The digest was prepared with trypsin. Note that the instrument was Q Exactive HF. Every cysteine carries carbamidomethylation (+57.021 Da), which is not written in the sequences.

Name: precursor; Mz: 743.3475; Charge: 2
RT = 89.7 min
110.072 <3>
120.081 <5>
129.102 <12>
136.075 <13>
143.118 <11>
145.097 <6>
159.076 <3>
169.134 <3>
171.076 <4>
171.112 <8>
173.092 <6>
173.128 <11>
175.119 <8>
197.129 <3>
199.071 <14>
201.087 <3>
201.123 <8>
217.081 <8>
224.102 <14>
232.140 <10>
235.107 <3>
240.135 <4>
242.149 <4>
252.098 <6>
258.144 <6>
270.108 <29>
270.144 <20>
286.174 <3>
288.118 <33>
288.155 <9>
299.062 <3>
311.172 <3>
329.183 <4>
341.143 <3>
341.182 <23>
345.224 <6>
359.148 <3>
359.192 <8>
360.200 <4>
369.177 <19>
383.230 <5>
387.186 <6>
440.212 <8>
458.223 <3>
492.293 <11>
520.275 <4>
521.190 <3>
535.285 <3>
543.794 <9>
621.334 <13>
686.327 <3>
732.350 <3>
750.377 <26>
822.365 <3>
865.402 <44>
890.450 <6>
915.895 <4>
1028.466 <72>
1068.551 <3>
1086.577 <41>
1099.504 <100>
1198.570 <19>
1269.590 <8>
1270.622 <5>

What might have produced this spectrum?
1. ESAVAYDEEFLGR: 99%

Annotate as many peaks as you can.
[(1099.50, "y9"), (1028.47, "y8"), (865.40, "y7"), (288.12, "b3"), (270.11, "b3-H2O"), (750.38, "y6"), (1198.57, "y10"), (369.18, "b4-H2O"), (199.07, "b2-H2O"), (136.08, "immonium Y"), (621.33, "y5"), (492.29, "y4"), (143.12, "int. AV-CO"), (232.14, "y2"), (359.19, "a4"), (440.21, "b5-H2O"), (175.12, "y1"), (171.11, "int. AV"), (217.08, "b2"), (258.14, "int. SAV"), (345.22, "y3"), (387.19, "b4"), (120.08, "immonium F"), (329.18, "int. SAVA"), (240.14, "int. SAV-H2O"), (242.15, "int. AVA"), (458.22, "b5"), (235.11, "int. AY"), (521.19, "int. DEEF"), (159.08, "int. SA")]
Another precursor seems to contribute: SLSIPVEQLASSQK (2+), giving b2 201.12, b3 288.16, y5 520.28, y8 890.45, y10 1086.58